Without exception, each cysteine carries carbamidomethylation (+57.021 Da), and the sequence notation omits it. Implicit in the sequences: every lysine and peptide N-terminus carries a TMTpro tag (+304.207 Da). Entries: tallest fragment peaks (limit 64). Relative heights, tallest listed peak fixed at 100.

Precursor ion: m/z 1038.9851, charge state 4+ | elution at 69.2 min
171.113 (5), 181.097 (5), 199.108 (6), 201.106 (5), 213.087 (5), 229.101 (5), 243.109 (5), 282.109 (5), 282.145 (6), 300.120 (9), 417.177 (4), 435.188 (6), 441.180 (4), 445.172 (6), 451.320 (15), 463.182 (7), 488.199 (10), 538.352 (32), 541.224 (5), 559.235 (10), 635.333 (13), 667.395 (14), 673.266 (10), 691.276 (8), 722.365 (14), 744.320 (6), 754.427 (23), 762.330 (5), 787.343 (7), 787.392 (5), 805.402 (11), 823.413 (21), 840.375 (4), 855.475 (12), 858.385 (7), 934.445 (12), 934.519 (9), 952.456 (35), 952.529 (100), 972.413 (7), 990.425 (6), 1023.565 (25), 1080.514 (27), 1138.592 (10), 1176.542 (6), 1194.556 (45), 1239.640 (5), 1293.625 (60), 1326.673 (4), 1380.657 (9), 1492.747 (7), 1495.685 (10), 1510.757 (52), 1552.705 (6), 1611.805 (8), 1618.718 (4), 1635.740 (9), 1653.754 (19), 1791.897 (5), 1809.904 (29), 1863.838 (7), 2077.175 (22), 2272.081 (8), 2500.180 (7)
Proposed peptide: TNDSTEQNVSDGTPMPDSYPTTPSSTDAPTSESK, 99%
Mods: only the fixed ones | Formula: C159[13C]14H272N40[15N]4O71S | Precursor mass error: +0.4 ppm | Matched intensity: 87% | Bonds covered: 25 of 33 | Precursor neutral mass: 4151.911 Da | Stretches of unproven order: T1-D3, P14-M15, P16-Y19, P20-T21, P23-S24
Assignments: [(171.113, "TP-CO internal"), (181.097, "TP-H2O internal"), (199.108, "TP internal"), (201.106, "PM-CO internal"), (213.087, "PD internal"), (229.101, "PM internal"), (243.109, "QN internal"), (282.109, "PDS-H2O internal"), (300.120, "PDS internal"), (441.180, "PMPD internal"), (451.320, "y1"), (463.182, "PDSY internal"), (488.199, "PSSTD internal"), (538.352, "y2"), (559.235, "PSSTDA internal"), (635.333, "b3"), (667.395, "y3"), (691.276, "PMPDSY internal"), (722.365, "b4"), (754.427, "y4"), (805.402, "b5-H2O"), (823.413, "b5"), (855.475, "y5"), (934.445, "b6-H2O"), (934.519, "y6-H2O"), (952.456, "b6"), (952.529, "y6"), (1023.565, "y7"), (1080.514, "b7"), (1138.592, "y8"), (1176.542, "b8-H2O"), (1194.556, "b8"), (1239.640, "y9"), (1293.625, "b9"), (1326.673, "y10"), (1380.657, "b10"), (1492.747, "y12-H2O"), (1495.685, "b11"), (1510.757, "y12"), (1552.705, "b12"), (1611.805, "y13"), (1635.740, "b13-H2O"), (1653.754, "b13"), (1791.897, "y15-H2O"), (1809.904, "y15"), (1863.838, "b15-H2O"), (2272.081, "y19"), (2500.180, "y21")]

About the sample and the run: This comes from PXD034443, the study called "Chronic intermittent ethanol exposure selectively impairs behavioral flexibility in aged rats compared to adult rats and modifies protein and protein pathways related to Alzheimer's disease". Sample organism: Rattus norvegicus. Recorded for this sample: material: hippocampus; time: young adult (8 weeks old at start); tmt mix: ethanol gavage and water gavage rats; fraction: 6. The proteins underwent trypsin digestion. The peptides were measured on Q Exactive HF.